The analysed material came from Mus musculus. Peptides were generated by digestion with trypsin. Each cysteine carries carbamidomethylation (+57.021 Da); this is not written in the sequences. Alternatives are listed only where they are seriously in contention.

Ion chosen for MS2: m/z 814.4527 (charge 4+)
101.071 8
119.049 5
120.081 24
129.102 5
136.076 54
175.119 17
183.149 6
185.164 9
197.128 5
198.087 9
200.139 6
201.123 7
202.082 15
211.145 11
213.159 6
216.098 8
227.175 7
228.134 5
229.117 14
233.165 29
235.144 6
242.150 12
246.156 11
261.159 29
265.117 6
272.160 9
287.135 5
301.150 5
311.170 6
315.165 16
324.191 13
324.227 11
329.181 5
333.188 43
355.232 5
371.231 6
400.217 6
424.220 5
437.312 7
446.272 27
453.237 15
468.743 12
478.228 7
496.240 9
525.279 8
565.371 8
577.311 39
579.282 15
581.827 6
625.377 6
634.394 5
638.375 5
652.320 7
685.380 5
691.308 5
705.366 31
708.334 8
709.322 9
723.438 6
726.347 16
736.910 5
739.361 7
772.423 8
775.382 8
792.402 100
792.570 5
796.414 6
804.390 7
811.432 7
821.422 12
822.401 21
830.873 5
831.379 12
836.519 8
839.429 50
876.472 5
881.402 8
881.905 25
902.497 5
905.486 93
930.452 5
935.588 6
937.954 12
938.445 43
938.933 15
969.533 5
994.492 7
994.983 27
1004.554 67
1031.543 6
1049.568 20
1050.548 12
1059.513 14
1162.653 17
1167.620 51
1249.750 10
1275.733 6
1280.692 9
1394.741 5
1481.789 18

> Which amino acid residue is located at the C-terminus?
That is arginine (R).

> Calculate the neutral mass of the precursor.
Subtract 1.00728 from the m/z and multiply the result by 4: 3253.782 Da.

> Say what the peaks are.
imm. Q 101.07, imm. F 120.08, imm. Y 136.08, y1 175.12, internal IP-CO 183.15, internal LV-CO 185.16, internal QS-H2O 198.09, internal NI-CO 200.14, internal IS 201.12, internal SN 202.08, internal IP 211.15, internal LV 213.16, internal QS 216.10, internal II 227.18, internal NI 228.13, a2 233.17, internal LQ 242.15, y2 246.16, b2 261.16, internal YT 265.12, internal SAL 272.16, internal QSA 287.14, internal VSN 301.15, internal LQS-H2O 311.17, internal SNI 315.17, internal IPI 324.23, internal LQS 329.18, y3 333.19, internal ILQ 355.23, internal SALV 371.23, internal LQSA 400.22, b3 424.22, internal IPII 437.31, y4 446.27, internal SNLY 478.23, internal PIILQ 565.37, y5 577.31, y6 705.37, b6-H2O 708.33, b6-NH3 709.32, b6 726.35, y7-NH3 775.38, y7 792.40, a7 811.43, b7-H2O 821.42, b7-NH3 822.40, b7 839.43, y8 905.49, y9 1004.55, b9-H2O 1031.54, b9 1049.57, b10 1162.65, y10 1167.62, b11 1275.73, y11 1280.69, y12 1394.74, y13 1481.79

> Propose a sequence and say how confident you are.
#1 LFYTSNIPIILQSALVSNLYVISQMLSAR: firm, 99%

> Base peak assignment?
m/z 792.402 is labelled y7, which refers to the last 7 residues (SQMLSAR), charge 1+.